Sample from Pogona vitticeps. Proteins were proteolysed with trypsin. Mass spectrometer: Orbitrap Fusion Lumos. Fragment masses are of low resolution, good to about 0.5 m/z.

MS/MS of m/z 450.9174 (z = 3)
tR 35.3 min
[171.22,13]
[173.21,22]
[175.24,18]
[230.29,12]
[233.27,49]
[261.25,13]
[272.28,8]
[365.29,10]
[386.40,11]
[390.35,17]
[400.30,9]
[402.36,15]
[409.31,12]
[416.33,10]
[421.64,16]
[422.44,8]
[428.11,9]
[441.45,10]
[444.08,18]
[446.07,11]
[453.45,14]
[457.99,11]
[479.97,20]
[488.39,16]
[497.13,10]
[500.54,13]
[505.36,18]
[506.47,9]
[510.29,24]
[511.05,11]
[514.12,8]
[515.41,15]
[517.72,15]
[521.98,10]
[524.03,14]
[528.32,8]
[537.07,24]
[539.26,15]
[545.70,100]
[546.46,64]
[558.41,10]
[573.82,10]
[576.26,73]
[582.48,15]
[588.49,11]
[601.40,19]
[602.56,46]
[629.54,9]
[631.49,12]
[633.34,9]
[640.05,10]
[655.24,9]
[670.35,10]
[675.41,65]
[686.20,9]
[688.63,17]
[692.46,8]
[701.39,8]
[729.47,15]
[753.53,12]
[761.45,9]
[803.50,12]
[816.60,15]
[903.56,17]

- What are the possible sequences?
  FLADTKVADSKR - 99%

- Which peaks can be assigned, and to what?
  [(545.70, "y10(2+)"), (576.26, "y5"), (675.41, "y6"), (233.27, "a2"), (602.56, "y11(2+)"), (510.29, "y9(2+)"), (505.36, "y4"), (175.24, "y1"), (390.35, "y3"), (402.36, "y7(2+)"), (261.25, "b2"), (803.50, "y7"), (558.41, "y5-H2O")]

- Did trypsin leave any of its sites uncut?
  Missed cleavages: 2; C-terminal to K6 and K11.

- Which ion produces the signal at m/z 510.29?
  The annotation at m/z 510.29 is y9(2+), which stands for the last 9 residues (DTKVADSKR), charge 2+.

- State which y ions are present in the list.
  y1, y3, y4, y5, y6, y7, y9, y10 and y11.